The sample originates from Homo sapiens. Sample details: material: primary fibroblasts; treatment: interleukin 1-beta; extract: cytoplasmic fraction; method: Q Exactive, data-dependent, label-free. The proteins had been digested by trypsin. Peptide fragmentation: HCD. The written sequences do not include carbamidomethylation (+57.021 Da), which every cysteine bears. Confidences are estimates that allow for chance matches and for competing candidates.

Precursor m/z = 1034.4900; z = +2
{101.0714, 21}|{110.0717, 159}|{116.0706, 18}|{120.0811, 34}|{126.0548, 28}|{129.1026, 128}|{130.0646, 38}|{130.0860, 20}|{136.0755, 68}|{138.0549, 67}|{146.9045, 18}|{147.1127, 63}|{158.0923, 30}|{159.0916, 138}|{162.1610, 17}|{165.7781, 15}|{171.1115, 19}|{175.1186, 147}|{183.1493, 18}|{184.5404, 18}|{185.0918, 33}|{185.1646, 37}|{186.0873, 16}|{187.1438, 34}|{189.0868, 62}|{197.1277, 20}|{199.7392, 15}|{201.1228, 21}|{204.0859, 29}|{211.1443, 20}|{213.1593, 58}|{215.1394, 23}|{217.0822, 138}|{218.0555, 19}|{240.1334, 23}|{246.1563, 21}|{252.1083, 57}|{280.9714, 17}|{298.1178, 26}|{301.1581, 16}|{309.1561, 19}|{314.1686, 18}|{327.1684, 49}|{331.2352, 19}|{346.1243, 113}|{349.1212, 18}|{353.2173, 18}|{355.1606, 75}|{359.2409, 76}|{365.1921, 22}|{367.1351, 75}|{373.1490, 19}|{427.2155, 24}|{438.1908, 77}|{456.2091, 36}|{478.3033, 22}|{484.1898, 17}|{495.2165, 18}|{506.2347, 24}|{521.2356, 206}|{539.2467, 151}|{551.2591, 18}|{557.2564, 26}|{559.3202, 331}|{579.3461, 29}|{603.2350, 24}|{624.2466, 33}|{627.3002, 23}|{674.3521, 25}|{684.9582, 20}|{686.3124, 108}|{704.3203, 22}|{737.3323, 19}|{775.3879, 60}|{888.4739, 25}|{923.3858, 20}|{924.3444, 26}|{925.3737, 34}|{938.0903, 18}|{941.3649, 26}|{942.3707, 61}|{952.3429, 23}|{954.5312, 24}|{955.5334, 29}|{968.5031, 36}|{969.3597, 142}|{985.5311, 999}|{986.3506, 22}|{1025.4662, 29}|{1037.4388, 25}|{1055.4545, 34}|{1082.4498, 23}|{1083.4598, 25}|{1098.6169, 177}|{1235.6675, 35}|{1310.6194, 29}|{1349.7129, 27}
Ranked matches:
- SEEWADNHLPLTDAELAR at M+1 | 0.90
Monoisotopic mass: 2065.9705 Da | Bonds covered: 14 of 17 | From protein: Perilipin-3 (PLIN3, O60664) | Protein's organism: Homo sapiens | Residues whose order the peaks leave open: S1-E2, W4-A5, A14-E15
Labelled peaks:
imm(H)	110.0717
y1-NH3	158.0923
imm(W)	159.0916
y1	175.1186
int(LP-CO)	183.1493
int(LT-CO)	187.1438
a2	189.0868
int(LT-H2O)	197.1277
int(LP)	211.1443
int(LT)	215.1394
b2	217.0822
y2	246.1563
int(NH)	252.1083
int(AEL)	314.1686
b3	346.1243
y3	359.2409
int(NHL)	365.1921
int(DNH)	367.1351
int(WAD)	373.1490
int(PLTD)	427.2155
y5	559.3202
b5	603.2350
int(PLTDAE)	627.3002
y6	674.3521
y7	775.3879
y8	888.4739
b8-NH3	952.3429
y9-NH3	968.5031
b8	969.3597
y9	985.5311
prec-NH3++	1025.4662
b9	1082.4498
b9 13C	1083.4598
y10	1098.6169
y11	1235.6675
y12	1349.7129